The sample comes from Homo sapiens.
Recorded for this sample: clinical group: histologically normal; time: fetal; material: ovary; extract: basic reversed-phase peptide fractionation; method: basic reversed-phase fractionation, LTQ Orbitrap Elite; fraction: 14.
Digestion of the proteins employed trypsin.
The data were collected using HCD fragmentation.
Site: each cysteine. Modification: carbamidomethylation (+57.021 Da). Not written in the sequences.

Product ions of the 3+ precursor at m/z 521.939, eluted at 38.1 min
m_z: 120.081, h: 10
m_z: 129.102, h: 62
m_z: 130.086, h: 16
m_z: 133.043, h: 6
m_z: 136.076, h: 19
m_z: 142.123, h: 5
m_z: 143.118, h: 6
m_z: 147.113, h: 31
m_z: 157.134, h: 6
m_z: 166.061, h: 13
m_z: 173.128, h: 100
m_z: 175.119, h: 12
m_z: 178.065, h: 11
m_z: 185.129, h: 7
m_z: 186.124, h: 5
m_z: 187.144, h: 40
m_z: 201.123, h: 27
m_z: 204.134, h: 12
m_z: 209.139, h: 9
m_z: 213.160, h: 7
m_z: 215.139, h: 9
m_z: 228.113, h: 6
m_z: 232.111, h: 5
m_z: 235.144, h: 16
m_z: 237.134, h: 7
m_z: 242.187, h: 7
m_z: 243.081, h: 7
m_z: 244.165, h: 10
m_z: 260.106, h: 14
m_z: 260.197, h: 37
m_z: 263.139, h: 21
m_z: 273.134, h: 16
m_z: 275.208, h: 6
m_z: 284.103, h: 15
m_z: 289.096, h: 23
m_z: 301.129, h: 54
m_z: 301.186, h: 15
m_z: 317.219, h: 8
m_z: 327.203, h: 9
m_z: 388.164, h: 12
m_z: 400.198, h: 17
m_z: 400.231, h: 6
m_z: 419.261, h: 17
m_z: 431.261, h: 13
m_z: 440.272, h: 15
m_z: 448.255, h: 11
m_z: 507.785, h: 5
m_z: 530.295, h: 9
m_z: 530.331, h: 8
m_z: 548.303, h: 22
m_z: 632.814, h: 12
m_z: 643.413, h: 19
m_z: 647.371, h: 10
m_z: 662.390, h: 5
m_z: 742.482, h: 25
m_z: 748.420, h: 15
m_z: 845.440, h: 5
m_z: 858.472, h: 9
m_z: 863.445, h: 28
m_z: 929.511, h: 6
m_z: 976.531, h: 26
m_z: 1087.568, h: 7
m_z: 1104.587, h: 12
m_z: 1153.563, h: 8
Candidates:
1) SIVCQIDTVEGSKK - 0.99
Mods: only the fixed ones | Share of listed intensity explained: 42% | From protein: Intermembrane lipid transfer protein VPS13A (VPS13A, Q96RL7) | Protein's organism: Homo sapiens | Observed mass: 1562.795 Da
Assignments:
* 173.128 = a2
* 129.102 = y1-H2O
* 147.113 = y1
* 863.445 = y8
* 201.123 = b2
* 976.531 = y9
* 548.303 = y5
* 419.261 = y4
* 130.086 = y1-NH3
* 748.420 = y7
* 1104.587 = y10
* 632.814 = y11²⁺
* 388.164 = VCQ internal
* 647.371 = y6
* 530.295 = y5-H2O
* 1087.568 = y10-NH3
* 275.208 = y2
* 133.043 = immonium C(cam)
* 845.440 = y8-H2O